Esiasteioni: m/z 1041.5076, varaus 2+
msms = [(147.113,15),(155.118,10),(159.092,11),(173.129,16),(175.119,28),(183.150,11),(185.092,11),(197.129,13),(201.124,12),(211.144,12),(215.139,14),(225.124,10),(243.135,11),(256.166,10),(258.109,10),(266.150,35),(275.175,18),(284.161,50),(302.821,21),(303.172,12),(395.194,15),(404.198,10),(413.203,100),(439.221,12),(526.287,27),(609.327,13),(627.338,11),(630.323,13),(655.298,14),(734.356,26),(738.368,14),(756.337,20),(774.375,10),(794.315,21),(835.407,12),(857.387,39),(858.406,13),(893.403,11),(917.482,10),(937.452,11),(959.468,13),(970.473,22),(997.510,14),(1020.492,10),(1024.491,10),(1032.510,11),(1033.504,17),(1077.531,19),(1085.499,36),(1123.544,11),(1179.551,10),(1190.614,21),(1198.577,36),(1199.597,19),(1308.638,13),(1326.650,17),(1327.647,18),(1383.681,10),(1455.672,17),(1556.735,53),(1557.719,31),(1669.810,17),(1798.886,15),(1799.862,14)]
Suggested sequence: (+42.01)-IQEITEQLDITTSEYEK (confidence 80%); something unlisted (confidence 20%)
Measured neutral mass: 2081.001 Da
Assigned peaks: {"147.113": "y1", "439.221": "y3", "655.298": "y5", "756.337": "y6", "857.387": "y7", "970.473": "y8", "1085.499": "y9", "1198.577": "y10", "1326.650": "y11", "1455.672": "y12", "1556.735": "y13", "1669.810": "y14", "835.407": "y14^2", "1798.886": "y15", "284.161": "b2", "413.203": "b3", "526.287": "b4", "627.338": "b5", "997.510": "b8", "1308.638": "y11-H2O", "266.150": "b2-H2O", "395.194": "b3-H2O", "609.327": "b5-H2O", "738.368": "b6-H2O", "256.166": "a2", "1032.510": "parent-H2O^2", "197.129": "IT-H2O internal", "215.139": "IT internal", "225.124": "EI-H2O internal", "243.135": "EI internal", "258.109": "QE internal", "1327.647": "y11 M+1"}

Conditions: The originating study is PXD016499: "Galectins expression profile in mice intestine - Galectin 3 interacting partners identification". Species of origin: Mus musculus. Sample conditions: strain: C57BL/6; material: jejunum enterocytes. Protein digestion was performed with trypsin. Fragmentation by HCD.